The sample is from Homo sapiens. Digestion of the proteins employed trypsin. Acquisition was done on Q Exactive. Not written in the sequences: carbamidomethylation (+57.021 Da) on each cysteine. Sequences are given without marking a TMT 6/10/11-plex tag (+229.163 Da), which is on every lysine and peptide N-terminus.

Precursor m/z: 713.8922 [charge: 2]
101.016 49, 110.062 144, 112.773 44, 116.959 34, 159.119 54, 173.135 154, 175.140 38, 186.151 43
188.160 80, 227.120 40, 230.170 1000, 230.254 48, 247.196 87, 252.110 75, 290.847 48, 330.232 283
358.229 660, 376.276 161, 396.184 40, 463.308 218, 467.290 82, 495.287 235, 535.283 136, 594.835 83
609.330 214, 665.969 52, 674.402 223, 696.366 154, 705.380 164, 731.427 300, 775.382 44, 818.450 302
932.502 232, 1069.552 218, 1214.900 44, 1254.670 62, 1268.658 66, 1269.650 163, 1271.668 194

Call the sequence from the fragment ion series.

For the precursor at m/z 713.8922 in charge state 2+, the neutral mass is 1425.770 Da.

From a start of water plus a proton (19.018), the y ions read from the C-terminal end:
y1 376.276: +357.258 = K(+229.16)
y2 463.308: +87.032 = S
y4 674.402: +211.094 = possibly N + P (order not shown)
y5 731.427: +57.025 = G
y6 818.450: +87.023 = S
y7 932.502: +114.052 = N
y8 1069.552: +137.050 = H
Remaining mass between the last y ion and MH+: 357.23 = Q with the terminal +229.16

b ladder (N-terminus first), start = proton (1.007):
b1 358.229: +357.222 = Q with the terminal +229.16
b2 495.287: +137.058 = H
b3 609.330: +114.043 = N
b4 696.366: +87.036 = S

Combined: QHNSG[211.094]SK. These steps give only the mass of each gap.

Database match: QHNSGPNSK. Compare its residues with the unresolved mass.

The gap of 211.094 is PN, calculated 211.096.
Calculated mass 1425.773 Da; observed 1425.770 Da.

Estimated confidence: 0.99
Identified fragments:
230.170  tag ion
252.110  internal-HN
330.232  a1
358.229  b1
376.276  y1
463.308  y2
467.290  a2
495.287  b2
535.283  y8^2
609.330  b3
674.402  y4
696.366  b4
705.380  precursor-17^2
731.427  y5
818.450  y6
932.502  y7
1069.552  y8